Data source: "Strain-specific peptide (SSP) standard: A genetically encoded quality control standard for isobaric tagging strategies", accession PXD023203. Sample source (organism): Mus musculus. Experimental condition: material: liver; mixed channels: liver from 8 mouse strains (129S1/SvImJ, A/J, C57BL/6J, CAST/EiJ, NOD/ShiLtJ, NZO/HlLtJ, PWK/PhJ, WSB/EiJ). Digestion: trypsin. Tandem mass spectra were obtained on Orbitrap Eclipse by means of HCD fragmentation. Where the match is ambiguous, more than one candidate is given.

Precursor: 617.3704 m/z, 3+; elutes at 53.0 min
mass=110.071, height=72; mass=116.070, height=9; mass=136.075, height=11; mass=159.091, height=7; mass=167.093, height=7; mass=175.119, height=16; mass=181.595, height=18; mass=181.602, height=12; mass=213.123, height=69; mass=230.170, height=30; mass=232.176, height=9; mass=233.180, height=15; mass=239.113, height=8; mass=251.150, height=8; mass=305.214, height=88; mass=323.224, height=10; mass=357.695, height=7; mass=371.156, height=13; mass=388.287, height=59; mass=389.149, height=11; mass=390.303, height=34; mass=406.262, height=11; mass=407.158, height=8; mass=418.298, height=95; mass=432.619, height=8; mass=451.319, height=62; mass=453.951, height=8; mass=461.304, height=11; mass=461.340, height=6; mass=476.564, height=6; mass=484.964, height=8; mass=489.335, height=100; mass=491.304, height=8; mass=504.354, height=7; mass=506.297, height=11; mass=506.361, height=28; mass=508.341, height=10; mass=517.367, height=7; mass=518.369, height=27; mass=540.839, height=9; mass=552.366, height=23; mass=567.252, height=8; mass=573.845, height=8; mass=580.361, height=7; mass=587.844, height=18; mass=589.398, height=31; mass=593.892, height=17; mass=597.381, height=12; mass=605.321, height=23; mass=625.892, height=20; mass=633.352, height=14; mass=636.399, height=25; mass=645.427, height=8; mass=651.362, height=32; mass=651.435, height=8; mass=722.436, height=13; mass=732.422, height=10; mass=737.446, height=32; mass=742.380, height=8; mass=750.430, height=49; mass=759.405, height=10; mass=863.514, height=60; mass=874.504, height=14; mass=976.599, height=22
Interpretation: (+304.21)-TASSVLLHTGQK(+304.21)
Reliability: very strong
Runners-up: none found
Modified residues: a TMTpro tag on the N-terminus and a TMTpro tag on K12
Monoisotopic mass: 1849.0918 Da
Precursor error: -1.3 ppm
Cleavages seen: 8 of 11
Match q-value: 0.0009
Peaks accounted for:
m/z 305.214: cleaved tag
m/z 110.071: imm. H
m/z 451.319: y1
m/z 863.514: b6
m/z 750.430: b5
m/z 737.446: y4
m/z 651.362: b4
m/z 636.399: y3
m/z 976.599: b7
m/z 633.352: b4-H2O
m/z 874.504: y5
m/z 722.436: a5
m/z 406.262: b1
m/z 732.422: b5-H2O